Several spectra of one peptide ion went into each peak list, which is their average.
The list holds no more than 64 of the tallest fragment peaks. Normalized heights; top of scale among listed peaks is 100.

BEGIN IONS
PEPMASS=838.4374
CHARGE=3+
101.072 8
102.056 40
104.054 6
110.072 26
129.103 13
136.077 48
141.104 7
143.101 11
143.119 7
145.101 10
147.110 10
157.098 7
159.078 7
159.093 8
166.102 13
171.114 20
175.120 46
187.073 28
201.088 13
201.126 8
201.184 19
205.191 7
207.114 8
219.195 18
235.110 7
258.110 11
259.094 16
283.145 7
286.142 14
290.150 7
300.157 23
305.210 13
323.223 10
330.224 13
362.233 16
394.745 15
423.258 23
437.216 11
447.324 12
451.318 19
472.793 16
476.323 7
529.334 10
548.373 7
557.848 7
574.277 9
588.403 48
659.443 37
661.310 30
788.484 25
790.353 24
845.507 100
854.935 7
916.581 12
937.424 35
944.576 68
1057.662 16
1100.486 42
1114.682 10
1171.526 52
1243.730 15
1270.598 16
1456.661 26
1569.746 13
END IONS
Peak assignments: 175.120 -> y1, 290.150 -> y2, 437.216 -> y3, 574.277 -> y4, 661.310 -> y5, 790.353 -> y6, 937.424 -> y7, 1100.486 -> y8, 1171.526 -> y9, 1270.598 -> y10, 1456.661 -> y12, 1569.746 -> y13, 362.233 -> b1, 588.403 -> b3, 659.443 -> b4, 788.484 -> b5, 845.507 -> b6, 944.576 -> b7, 1057.662 -> b8, 1114.682 -> b9, 1243.730 -> b10, 447.324 -> a2, 916.581 -> a7, 129.103 -> internal GV-CO, 143.119 -> internal LG-CO, 157.098 -> internal GV, 159.078 -> internal EG-CO, 171.114 -> internal LG, 187.073 -> internal EG, 201.088 -> internal AE, 207.114 -> internal AY-CO, 235.110 -> internal AY, 258.110 -> internal AEG, 286.142 -> internal EGV, 300.157 -> internal LGE, 102.056 -> immonium E, 110.072 -> immonium H, 136.077 -> immonium Y, 305.210 -> tag ion
Candidate: (+304.21)-GLLAEGVLGEVAYFESHFDR (0.99)
PTMs: an iTRAQ 8-plex tag on the N-terminus
Formula: C108[13C]7H173N28[15N]O34
Share of listed intensity explained: 77%
Bond coverage: 18 of 19
From protein: Uncharacterized oxidoreductase YdgJ (ydgJ, P77376)

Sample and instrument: The sample was obtained from Escherichia coli. Fragmentation method: HCD.